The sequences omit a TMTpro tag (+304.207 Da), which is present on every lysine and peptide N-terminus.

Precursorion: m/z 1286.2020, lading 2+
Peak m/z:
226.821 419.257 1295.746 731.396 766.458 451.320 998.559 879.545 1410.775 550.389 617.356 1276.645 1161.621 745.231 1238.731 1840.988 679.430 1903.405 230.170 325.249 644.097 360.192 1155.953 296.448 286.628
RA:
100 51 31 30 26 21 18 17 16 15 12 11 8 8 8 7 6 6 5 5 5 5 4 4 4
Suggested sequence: NPTNPGLYN(deam)GPYVISEVK - 99%
Elemental formula: C105[13C]14H185N23[15N]4O35
Calculated monoisotopic mass: 2570.3877 Da
Mass error: +0.7 ppm
Bond coverage: 12 of 17
Taxon: Bdellovibrio bacteriovorus
Order not shown by the fragments: P2-T3, P5-L7, P11-V13
Peak labels: 360.192 -> int(PYV), 419.257 -> b1, 451.320 -> y1, 550.389 -> y2, 617.356 -> b3, 679.430 -> y3, 731.396 -> b4, 766.458 -> y4, 879.545 -> y5, 998.559 -> b7, 1161.621 -> b8, 1238.731 -> y8, 1276.645 -> b9, 1295.746 -> y9, 1410.775 -> y10, 1840.988 -> y14

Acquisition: The digestion used trypsin. The data come from Orbitrap Fusion Lumos.